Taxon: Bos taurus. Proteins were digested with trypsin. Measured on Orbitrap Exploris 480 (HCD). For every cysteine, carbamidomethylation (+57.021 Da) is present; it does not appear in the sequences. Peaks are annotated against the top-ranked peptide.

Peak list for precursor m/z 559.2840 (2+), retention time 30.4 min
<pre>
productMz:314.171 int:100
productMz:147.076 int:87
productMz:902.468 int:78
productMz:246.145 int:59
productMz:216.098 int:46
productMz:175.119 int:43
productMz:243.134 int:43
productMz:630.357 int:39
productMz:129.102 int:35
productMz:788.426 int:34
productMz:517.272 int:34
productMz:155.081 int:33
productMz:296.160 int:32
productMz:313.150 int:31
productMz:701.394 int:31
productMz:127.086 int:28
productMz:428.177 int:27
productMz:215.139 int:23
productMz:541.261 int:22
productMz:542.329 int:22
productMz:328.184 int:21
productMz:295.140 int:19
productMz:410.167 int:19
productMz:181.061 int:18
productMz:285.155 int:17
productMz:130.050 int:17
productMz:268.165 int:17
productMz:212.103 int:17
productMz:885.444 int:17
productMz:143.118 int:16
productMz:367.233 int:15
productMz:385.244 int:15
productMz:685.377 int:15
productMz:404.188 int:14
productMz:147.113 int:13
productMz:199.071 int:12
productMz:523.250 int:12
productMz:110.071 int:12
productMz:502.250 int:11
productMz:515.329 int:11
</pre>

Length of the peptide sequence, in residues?
Its length is 10 residues.

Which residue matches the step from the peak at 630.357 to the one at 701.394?
Observed difference: 71.037. Matching residue: alanine (A). Residue mass: 71.037.

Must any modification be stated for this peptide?
No, nothing to report.

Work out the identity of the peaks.
  175.119 y1
  199.071 b2-NH3
  216.098 b2
  385.244 SAII internal
  404.188 y3
  517.272 y4
  630.357 y5
  701.394 y6
  788.426 y7
  885.444 y8-NH3
  902.468 y8

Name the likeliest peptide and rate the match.
SQNSAIINDR (prob. 0.99)

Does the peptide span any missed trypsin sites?
Zero.

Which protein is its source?
Cyclic nucleotide-gated channel beta-1 (CNGB1, Q28181), residues 672 to 681 (shared; other genes: 1).

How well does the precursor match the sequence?
+1.0 ppm, based on a calculated m/z of 559.2835.

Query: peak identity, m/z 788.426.
The peak at m/z 788.426 is assigned to y7, which represents the last 7 residues (SAIINDR), charge 1+.